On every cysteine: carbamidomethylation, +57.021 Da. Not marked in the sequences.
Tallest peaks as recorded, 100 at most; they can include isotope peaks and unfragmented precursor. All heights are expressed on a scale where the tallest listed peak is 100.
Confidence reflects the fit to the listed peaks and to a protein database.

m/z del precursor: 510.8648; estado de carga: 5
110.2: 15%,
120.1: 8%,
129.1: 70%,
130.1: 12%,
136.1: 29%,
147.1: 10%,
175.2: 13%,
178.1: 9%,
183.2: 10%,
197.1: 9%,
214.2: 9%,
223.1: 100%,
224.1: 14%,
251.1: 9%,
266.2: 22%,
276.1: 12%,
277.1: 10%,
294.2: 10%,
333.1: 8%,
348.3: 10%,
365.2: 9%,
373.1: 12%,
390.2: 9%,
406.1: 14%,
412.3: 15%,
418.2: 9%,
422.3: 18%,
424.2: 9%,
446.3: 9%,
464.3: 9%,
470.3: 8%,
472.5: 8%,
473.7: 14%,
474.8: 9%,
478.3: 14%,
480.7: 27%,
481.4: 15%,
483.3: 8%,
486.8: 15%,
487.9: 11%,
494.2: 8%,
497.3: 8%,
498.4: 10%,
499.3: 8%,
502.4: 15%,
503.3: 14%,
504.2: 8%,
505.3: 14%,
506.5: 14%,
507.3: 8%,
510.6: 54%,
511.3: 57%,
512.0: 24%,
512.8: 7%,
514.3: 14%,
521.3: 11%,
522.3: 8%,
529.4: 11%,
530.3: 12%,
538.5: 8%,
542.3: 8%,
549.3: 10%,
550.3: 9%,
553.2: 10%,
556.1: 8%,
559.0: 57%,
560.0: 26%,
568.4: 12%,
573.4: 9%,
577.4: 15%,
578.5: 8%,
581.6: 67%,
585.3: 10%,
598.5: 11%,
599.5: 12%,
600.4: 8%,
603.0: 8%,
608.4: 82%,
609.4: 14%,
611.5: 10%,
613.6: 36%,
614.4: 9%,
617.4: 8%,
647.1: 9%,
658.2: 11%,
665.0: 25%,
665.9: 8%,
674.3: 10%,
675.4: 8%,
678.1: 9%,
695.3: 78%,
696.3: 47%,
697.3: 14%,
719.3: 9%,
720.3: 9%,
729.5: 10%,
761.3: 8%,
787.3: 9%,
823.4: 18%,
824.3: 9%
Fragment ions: 175.2 = y1+, 276.1 = y2+, 333.1 = y3+, 470.3 = y4+, 598.5 = y5+, 695.3 = y6+, 823.4 = y7+, 559.0 = y10++, 608.4 = y11++, 665.0 = y12++, 729.5 = y13++, 251.1 = b2+, 464.3 = b4+, 674.3 = b6+, 761.3 = b7+, 603.0 = b11-H2O++, 223.1 = a2+, 110.2 = imm H, 136.1 = imm Y, 824.3 = y7+ isotope
Proposed peptide: SYGRPISGQM[Oxidation]EIVGVHKPQHGTR (high, 99%)
PTMs: oxidation on M10
Molecular formula: C109H176N36O33S
Monoisotopic mass: 2549.2921 Da
Precursor error: -1.8 ppm
Share of listed intensity explained: 31%
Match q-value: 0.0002
Precursor neutral mass: 2549.288 Da
Order not shown by the fragments: S1-Y2, G3-R4, P5-I6, G8-M10, G14-H16

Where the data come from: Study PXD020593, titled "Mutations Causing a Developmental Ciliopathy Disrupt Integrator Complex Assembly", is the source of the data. Species in the dataset: Drosophila melanogaster and Homo sapiens. Recorded for this sample: strain: S2. The proteins were cleaved with trypsin. The peptides were measured on Orbitrap Fusion. The fragment scans are low resolution (about ±0.5 m/z).